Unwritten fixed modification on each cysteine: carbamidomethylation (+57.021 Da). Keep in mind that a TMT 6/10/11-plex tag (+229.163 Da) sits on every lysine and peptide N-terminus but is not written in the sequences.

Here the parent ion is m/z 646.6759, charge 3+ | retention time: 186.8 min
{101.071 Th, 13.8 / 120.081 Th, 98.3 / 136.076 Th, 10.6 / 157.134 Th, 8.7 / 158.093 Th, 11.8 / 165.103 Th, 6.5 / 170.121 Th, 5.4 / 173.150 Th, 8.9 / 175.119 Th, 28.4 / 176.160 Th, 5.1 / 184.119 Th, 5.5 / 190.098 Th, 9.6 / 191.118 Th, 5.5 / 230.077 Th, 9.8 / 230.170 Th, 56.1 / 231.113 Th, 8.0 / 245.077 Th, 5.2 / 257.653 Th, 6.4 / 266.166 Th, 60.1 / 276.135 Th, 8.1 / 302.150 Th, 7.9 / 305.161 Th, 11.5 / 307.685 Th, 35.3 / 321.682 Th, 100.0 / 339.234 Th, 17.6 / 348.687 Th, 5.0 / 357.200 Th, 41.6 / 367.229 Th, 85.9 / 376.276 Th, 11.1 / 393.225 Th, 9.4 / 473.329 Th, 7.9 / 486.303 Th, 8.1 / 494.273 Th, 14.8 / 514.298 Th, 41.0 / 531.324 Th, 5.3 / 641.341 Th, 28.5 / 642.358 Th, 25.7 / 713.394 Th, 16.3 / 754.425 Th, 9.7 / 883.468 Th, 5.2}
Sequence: HFQALNDEIFTAFR
How sure: 0.99
Runners-up: none found
Molecular formula: C87[13C]4H133N22[15N]O24 | Bonds covered: 10 of 13
Interpreted peaks: 175.119 = y1, 393.225 = y3, 494.273 = y4, 641.341 = y5, 754.425 = y6, 883.468 = y7, 367.229 = b1, 184.119 = b1^2, 514.298 = b2, 257.653 = b2^2, 642.358 = b3, 321.682 = b3^2, 713.394 = b4, 357.200 = b4^2, 158.093 = y1-17, 305.161 = y2-17, 348.687 = b4-17^2, 339.234 = a1, 486.303 = a2, 230.077 = int. ND, 245.077 = int. DE, 276.135 = int. FQ, 101.071 = Q immonium, 120.081 = F immonium, 230.170 = whole tag

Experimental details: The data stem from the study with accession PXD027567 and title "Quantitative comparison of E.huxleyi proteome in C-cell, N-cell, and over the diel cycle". This sample is of Emiliania huxleyi origin. enzyme=trypsin. Which instrument and fragmentation? Q Exactive HF and HCD.